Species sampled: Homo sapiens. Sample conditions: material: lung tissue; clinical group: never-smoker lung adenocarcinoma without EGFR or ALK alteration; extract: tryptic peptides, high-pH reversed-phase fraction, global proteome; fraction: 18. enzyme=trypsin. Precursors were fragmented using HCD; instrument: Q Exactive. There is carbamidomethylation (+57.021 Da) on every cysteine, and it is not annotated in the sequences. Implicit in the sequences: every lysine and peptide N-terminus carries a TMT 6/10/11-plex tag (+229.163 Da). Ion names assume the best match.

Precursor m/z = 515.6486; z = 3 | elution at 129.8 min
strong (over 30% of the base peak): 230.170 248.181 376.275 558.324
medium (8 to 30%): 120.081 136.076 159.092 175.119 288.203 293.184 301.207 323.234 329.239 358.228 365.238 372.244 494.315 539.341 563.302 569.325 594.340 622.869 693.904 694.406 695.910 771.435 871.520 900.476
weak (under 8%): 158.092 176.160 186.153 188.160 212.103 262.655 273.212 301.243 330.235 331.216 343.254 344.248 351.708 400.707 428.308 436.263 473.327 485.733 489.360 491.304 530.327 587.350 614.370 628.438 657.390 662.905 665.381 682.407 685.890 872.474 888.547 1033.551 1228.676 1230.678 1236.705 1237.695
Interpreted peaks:
376.275  y1
323.234  y3++
888.547  y5
494.315  y6++
587.350  y7++
622.869  y8++
301.207  b1
372.244  b2
558.324  b3
657.390  b4
771.435  b5
900.476  b6
628.438  y3-NH3
871.520  y5-NH3
436.263  y5-NH3++
273.212  a1
344.248  a2
530.327  a3
159.092  imm(W)
230.170  whole tag
Top candidate: AAWVNEIRK
Confidence in the match: secure, 99%
Next best: none found
Mods: only the fixed ones; Monoisotopic mass: 1543.9240 Da; Bond coverage: 7 of 8; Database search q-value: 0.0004; From protein: Guanine nucleotide exchange factor DBS (MCF2L, O15068); Location: 934-942; Species: Homo sapiens; Stretches of unproven order: I7-R8